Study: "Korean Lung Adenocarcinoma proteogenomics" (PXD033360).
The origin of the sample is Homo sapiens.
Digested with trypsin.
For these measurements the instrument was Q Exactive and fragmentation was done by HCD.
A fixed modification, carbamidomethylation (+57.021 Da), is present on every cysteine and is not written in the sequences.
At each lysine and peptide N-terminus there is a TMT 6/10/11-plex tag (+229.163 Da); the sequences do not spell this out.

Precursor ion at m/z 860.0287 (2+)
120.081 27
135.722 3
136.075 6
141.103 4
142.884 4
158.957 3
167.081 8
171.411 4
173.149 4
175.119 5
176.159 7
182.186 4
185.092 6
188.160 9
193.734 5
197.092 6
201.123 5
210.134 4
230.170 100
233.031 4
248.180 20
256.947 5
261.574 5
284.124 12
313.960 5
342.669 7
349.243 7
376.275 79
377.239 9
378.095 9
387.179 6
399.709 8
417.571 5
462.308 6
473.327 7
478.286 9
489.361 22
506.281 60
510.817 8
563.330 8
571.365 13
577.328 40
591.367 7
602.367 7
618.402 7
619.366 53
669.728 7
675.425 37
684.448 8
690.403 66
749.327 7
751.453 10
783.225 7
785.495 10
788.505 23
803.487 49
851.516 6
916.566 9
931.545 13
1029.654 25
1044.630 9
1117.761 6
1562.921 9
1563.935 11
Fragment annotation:
- y1 +K, 376.275
- y2 +L, 489.361
- y3 +E, 618.402
- y4 +G, 675.425
- y5 +L, 788.505
- y6 +Q, 916.566
- y7 +L, 1029.654
- b1 +F, 377.239
- b2 +E, 506.281
- b3 +L, 619.366
- b4 +A, 690.403
- b5 +L, 803.487
- b6 +Q, 931.545
- b7 +L, 1044.630
- a1, 349.243
- a2, 478.286
- a3, 591.367
- prec-NH3++, 851.516
- imm(F), 120.081
- cleaved tag, 230.170
Putative IDs: {"FELALQLGELK": 0.99}
Mass error: +2.6 ppm
Organism: Homo sapiens
Measured neutral mass: 1718.043 Da
Order taken from the database: none